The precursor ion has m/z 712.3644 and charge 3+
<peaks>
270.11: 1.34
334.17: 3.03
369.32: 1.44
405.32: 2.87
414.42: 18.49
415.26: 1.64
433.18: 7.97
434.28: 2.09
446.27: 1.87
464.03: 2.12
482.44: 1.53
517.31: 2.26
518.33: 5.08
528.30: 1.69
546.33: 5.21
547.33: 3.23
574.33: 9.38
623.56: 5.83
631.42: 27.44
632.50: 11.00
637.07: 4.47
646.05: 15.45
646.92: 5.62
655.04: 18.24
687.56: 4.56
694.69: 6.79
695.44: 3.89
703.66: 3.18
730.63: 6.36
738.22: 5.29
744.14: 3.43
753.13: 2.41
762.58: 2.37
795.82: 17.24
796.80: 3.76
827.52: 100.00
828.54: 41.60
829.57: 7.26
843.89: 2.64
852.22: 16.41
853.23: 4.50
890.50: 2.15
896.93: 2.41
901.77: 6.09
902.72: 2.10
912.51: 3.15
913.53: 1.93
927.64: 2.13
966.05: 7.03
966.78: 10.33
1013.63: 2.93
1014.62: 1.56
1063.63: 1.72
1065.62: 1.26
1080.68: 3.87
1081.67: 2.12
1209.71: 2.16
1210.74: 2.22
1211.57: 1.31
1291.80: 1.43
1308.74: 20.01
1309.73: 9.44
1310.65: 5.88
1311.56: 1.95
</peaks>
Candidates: unidentified
Observed mass: 2134.071 Da

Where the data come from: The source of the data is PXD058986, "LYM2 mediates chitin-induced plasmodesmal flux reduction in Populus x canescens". The sample analysed here came from Populus tremula x Populus alba. The sample: strain: INRA 717-1B4; material: leaf; extract: chitin bead affinity pull-down, SDS-PAGE gel slice in-gel tryptic digest. The digest was prepared with trypsin. Measured on LTQ Orbitrap Velos. The fragment scans are low resolution (about ±0.5 m/z).